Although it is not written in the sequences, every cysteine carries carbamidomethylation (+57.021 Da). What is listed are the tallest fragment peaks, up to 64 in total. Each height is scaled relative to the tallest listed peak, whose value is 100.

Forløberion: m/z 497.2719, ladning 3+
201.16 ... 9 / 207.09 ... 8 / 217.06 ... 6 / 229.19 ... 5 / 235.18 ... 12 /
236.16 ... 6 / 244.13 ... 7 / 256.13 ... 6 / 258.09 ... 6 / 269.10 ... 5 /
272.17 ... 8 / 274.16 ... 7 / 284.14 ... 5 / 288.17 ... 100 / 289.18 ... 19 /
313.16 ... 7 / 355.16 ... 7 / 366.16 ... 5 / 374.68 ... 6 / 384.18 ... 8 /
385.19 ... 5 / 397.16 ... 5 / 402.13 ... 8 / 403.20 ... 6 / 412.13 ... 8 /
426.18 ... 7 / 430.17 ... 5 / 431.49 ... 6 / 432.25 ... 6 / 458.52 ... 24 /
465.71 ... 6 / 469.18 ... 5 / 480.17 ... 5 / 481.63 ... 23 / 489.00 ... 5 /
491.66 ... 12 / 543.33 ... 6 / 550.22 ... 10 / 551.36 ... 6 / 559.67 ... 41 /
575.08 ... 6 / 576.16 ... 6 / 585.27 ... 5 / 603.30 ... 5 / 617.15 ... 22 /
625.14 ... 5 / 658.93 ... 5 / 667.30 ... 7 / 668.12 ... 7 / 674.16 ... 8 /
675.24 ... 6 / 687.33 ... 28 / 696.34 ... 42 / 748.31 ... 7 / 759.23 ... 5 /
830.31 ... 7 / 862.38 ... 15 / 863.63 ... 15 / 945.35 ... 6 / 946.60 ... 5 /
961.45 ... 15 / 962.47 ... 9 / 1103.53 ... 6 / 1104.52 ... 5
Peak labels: 288.17 is y2 +IR; 550.22 is y4 +FD; 748.31 is y5 +K[+70.0419]; 862.38 is y6 +N; 961.45 is y7 +V; 481.63 is y7^2; 559.67 is y9^2 +GV; 617.15 is y10^2 +D; 667.30 is y11^2 +T; 696.34 is y12^2 +G; 258.09 is b3 +VGT; 430.17 is b5 +DG; 355.16 is b4-18; 412.13 is b5-18; 402.13 is a5; 458.52 is y12-18^3 or y12-17^3; 687.33 is y12-17^2 or y12-18^2; 962.47 is y7 iso1
Candidates:
#1 VGTDGVVNK[+70.0419]FDIR [favoured, 65%]
#2 none of these [outside chance, 35%]
Precursor neutral mass: 1488.794 Da

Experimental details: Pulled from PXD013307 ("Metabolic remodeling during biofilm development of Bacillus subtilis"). Sample organism: Bacillus subtilis subsp. subtilis NCIB 3610 = ATCC 6051 = DSM 10. Proteins were digested with trypsin. Fragmented by HCD. Fragment tolerance: 0.5 m/z.